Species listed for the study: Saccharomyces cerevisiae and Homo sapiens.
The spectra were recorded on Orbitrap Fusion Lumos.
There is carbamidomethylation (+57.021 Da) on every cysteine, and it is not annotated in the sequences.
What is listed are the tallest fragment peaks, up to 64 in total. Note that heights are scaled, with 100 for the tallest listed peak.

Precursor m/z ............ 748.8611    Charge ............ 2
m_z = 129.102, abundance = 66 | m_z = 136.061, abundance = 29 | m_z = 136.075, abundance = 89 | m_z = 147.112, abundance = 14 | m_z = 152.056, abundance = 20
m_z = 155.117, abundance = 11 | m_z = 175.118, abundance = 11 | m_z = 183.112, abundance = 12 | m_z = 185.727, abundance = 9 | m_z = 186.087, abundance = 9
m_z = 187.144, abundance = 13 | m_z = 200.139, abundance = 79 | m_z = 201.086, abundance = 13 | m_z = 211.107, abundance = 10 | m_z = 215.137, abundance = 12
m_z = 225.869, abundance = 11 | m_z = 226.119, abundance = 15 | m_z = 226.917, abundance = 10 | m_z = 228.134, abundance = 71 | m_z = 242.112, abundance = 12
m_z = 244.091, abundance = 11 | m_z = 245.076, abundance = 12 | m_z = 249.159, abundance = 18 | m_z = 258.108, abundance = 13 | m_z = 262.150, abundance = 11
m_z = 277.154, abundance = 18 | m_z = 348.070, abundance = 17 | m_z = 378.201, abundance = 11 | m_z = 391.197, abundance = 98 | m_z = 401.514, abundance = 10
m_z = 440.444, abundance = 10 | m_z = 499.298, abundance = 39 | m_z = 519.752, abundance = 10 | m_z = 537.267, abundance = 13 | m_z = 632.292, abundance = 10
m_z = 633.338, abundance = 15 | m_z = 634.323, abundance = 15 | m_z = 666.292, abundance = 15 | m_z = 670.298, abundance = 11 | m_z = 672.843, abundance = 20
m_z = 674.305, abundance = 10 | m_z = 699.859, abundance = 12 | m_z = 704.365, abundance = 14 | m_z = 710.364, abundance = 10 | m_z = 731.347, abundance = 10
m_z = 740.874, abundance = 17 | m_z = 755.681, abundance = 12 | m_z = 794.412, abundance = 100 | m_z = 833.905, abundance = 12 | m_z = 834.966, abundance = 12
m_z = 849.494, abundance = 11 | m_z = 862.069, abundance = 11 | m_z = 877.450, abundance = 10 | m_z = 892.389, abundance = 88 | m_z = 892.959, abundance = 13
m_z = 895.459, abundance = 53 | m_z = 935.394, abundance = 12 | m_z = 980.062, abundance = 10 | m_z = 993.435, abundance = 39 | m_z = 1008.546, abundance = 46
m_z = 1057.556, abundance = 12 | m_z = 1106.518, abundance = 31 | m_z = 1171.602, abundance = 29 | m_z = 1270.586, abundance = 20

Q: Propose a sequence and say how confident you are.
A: NLYLTPES(+79.97)PLNR
Reliability: very strong, 99%
Alternative assignments: none close

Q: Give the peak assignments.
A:
136.075	Imm-Y
175.118	y1
187.144	int LT-CO
200.139	a2
211.107	b2-NH3
215.137	int LT
228.134	b2
249.159	int LY-CO
277.154	int LY
378.201	int YLT
391.197	b3
499.298	y4
666.292	y5
794.412	y7-H3PO4
892.389	y7
895.459	y8-H3PO4
993.435	y8
1008.546	y9-H3PO4
1106.518	y9
1171.602	y10-H3PO4

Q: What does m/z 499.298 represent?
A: You are looking at y4 at m/z 499.298, which corresponds to the last 4 residues (PLNR), charge 1+.

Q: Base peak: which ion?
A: The ion y7-H3PO4 gives the peak at m/z 794.412; it corresponds to the last 7 residues (PESPLNR), charge 1+ after loss of phosphoric acid.

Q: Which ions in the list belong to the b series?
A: b2 and b3.